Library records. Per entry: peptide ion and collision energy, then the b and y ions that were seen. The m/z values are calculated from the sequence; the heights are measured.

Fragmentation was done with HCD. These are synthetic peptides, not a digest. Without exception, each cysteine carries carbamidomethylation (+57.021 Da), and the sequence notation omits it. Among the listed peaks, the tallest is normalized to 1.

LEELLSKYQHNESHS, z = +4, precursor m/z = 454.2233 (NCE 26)
106.050/0.27 y1
243.109/0.08 y2
243.134/0.60 b2
330.141/0.10 y3
355.646/0.12 y6++
372.177/0.22 b3
377.172/0.02 y9+++
406.183/0.10 y10+++
414.556/0.05 b10+++
443.878/0.15 y11+++
459.183/0.08 y4
481.572/0.32 y12+++
485.261/0.10 b4
501.207/0.15 y8++
524.595/0.73 b13+++
565.255/0.25 y9++
567.601/1.00 y14+++
573.226/0.25 y5
608.771/0.98 y10++
665.313/0.73 y11++
710.285/0.10 y6
721.855/0.40 y12++
786.389/0.05 b13++
1001.407/0.02 y8

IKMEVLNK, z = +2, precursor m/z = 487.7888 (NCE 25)
147.113/0.03 y1
242.186/0.20 b2
261.156/0.06 y2
373.227/0.04 b3
374.240/0.05 y3
431.247/0.44 y7++
473.308/0.07 y4
502.269/0.01 b4
601.338/0.03 b5
602.351/0.12 y5
714.422/0.03 b6
733.391/1.00 y6
828.465/0.03 b7
861.486/0.10 y7

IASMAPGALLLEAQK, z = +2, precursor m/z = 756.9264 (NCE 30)
147.113/0.01 y1
185.128/0.11 b2
272.160/0.14 b3
275.171/0.01 y2
346.208/0.03 y3
403.201/0.05 b4
474.238/0.06 b5
475.251/0.06 y4
520.311/0.20 y10++
555.830/0.05 y11++
588.335/0.06 y5
701.419/0.05 y6
814.503/0.04 y7
885.540/0.03 y8
942.562/0.07 y9
1039.615/1.00 y10
1110.652/0.15 y11
1241.692/0.04 y12
1328.724/0.07 y13
1399.761/0.01 y14